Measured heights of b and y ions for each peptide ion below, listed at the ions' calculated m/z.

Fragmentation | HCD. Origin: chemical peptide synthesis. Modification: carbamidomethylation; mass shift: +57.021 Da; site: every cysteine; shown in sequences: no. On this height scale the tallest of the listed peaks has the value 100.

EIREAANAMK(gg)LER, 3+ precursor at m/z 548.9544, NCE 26
175.12: 21 <y1>
300.16: 1 <b5++>
304.16: 32 <y2>
330.20: 20 <y4++>
335.68: 2 <b6++>
392.70: 25 <b7++>
395.72: 43 <y5++>
399.24: 3 <b3>
417.25: 79 <y3>
428.22: 40 <b8++>
431.23: 33 <y6++>
488.26: 16 <y7++>
493.74: 3 <b9++>
523.77: 3 <y8++>
528.28: 5 <b4>
559.29: 2 <y9++>
599.31: 10 <b5>
614.81: 14 <b10++>
659.38: 100 <y4>
670.35: 33 <b6>
671.35: 13 <b11++>
701.86: 6 <y11++>
735.87: 4 <b12++>
758.41: 1 <y12++>
784.39: 38 <b7>
790.42: 49 <y5>
855.43: 47 <b8>
861.46: 17 <y6>
975.50: 5 <y7>
986.47: 19 <b9>

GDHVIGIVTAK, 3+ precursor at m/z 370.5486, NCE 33
147.11: 73 <y1>
209.64: 5 <y4++>
218.15: 57 <y2>
310.11: 100 <b3>
319.20: 79 <y3>
409.18: 39 <b4>
418.27: 55 <y4>
522.27: 8 <b5>
531.35: 2 <y5>
579.29: 45 <b6>
588.37: 9 <y6>
692.37: 10 <b7>

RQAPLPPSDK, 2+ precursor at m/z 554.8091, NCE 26
147.11: 14 <y1>
262.14: 8 <y2>
332.20: 7 <b6++>
356.20: 6 <b3>
446.22: 11 <y4>
543.28: 72 <y5>
566.34: 100 <b5>
663.39: 9 <b6>
753.41: 3 <y7>
824.45: 1 <y8>
847.48: 11 <b8>
952.51: 2 <y9>
962.51: 26 <b9>

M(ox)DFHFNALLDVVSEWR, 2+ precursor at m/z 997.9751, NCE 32
175.12: 29 <y1>
263.07: 29 <b2>
361.20: 76 <y2>
410.14: 35 <b3>
490.24: 12 <y3>
547.20: 71 <b4>
577.27: 47 <y4>
676.34: 29 <y5>
694.27: 47 <b5>
775.41: 82 <y6>
793.41: 65 <y13++>
808.31: 24 <b6>
866.94: 71 <y14++>
879.35: 24 <b7>
890.44: 65 <y7>
992.43: 24 <b8>
1003.52: 71 <y8>
1116.60: 65 <y9>
1187.64: 59 <y10>
1220.54: 12 <b10>
1301.68: 100 <y11>
1319.61: 12 <b11>
1448.75: 88 <y12>

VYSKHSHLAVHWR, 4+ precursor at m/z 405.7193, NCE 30
175.12: 28 <y1>
249.63: 29 <y3++>
263.14: 5 <b2>
299.17: 11 <y4++>
308.17: 5 <b5++>
334.68: 9 <y5++>
361.20: 41 <y2>
381.54: 17 <y9+++>
391.23: 14 <y6++>
424.24: 5 <y10+++>
453.25: 44 <y11+++>
459.76: 16 <y7++>
498.26: 70 <y3>
503.27: 34 <y8++>
507.60: 32 <y12+++>
571.80: 71 <y9++>
597.33: 64 <y4>
635.85: 17 <y10++>
668.36: 100 <y5>
679.37: 29 <y11++>
781.45: 47 <y6>
918.51: 21 <y7>
1005.54: 18 <y8>

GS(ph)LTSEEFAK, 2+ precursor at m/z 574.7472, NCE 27
147.11: 9 <y1>
218.15: 8 <y2>
225.03: 2 <b2>
365.22: 7 <y3>
406.20: 1 <y7++>
494.26: 9 <y4>
623.30: 11 <y5>
710.34: 58 <y6>
811.38: 100 <y7>
924.47: 5 <y8>

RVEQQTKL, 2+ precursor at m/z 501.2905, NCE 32
132.10: 7 <y1>
256.18: 6 <b2>
257.14: 7 <b4++>
260.20: 42 <y2>
321.17: 8 <b5++>
361.24: 8 <y3>
371.70: 10 <b6++>
385.22: 25 <b3>
435.74: 7 <b7++>
513.28: 41 <b4>
641.34: 71 <b5>
742.38: 100 <b6>
870.48: 13 <b7>

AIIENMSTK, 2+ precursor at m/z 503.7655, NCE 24
147.11: 7 <y1>
185.13: 29 <b2>
248.16: 1 <y2>
298.21: 5 <b3>
335.19: 2 <y3>
411.70: 28 <y7++>
427.26: 1 <b4>
468.25: 4 <y8++>
580.28: 13 <y5>
709.32: 36 <y6>
822.40: 100 <y7>

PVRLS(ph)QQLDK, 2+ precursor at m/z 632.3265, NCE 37
147.11: 95 <y1>
197.13: 16 <b2>
262.14: 100 <y2>
353.23: 38 <b3>
375.22: 31 <y3>
445.22: 8 <b7++>
466.31: 17 <b4>
501.76: 5 <b8++>
503.28: 5 <y4>
761.37: 4 <b6>
889.43: 14 <b7>
1117.54: 6 <b9>

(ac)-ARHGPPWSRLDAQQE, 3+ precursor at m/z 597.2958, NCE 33
148.06: 22 <y1>
204.11: 6 <b3++>
232.62: 12 <b4++>
270.16: 15 <b2>
276.12: 6 <y2>
281.15: 20 <b5++>
329.67: 6 <b6++>
407.21: 6 <b3>
422.71: 3 <b7++>
464.24: 44 <b4>
544.28: 11 <b9++>
600.82: 3 <b10++>
658.34: 100 <b6>
693.85: 31 <b12++>
757.88: 67 <b13++>
821.91: 9 <b14++>
838.92: 6 <y14++>
946.46: 3 <y8>

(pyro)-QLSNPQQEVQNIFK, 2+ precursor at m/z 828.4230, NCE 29
147.11: 10 <y1>
225.12: 4 <b2>
294.18: 26 <y2>
312.16: 3 <b3>
407.27: 7 <y3>
426.20: 8 <b4>
521.31: 15 <y4>
523.25: 5 <b5>
567.30: 2 <y9++>
615.83: 100 <y10++>
649.37: 19 <y5>
651.31: 5 <b6>
672.85: 6 <y11++>
748.44: 17 <y6>
779.37: 5 <b7>
877.48: 25 <y7>
908.41: 9 <b8>
1005.54: 35 <y8>
1007.48: 2 <b9>
1133.59: 8 <y9>
1230.65: 29 <y10>
1362.66: 5 <b12>

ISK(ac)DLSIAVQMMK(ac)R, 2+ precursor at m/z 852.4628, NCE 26
175.12: 10 <y1>
345.22: 6 <y2>
371.23: 6 <b3>
476.26: 12 <y3>
486.26: 34 <b4>
599.34: 13 <b5>
607.31: 21 <y4>
686.37: 8 <b6>
735.36: 46 <y5>
752.40: 7 <y12++>
795.92: 3 <y13++>
799.46: 2 <b7>
834.43: 48 <y6>
870.49: 6 <b8>
905.47: 100 <y7>
969.56: 2 <b9>
1018.55: 40 <y8>
1097.62: 2 <b10>
1105.59: 78 <y9>
1218.67: 20 <y10>
1333.70: 32 <y11>

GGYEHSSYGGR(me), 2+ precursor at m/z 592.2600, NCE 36
189.13: 10 <y1>
278.11: 13 <b3>
303.18: 12 <y3>
389.19: 28 <y7++>
466.24: 14 <y4>
544.22: 8 <b5>
553.27: 41 <y5>
640.30: 100 <y6>
777.36: 44 <y7>
906.41: 13 <y8>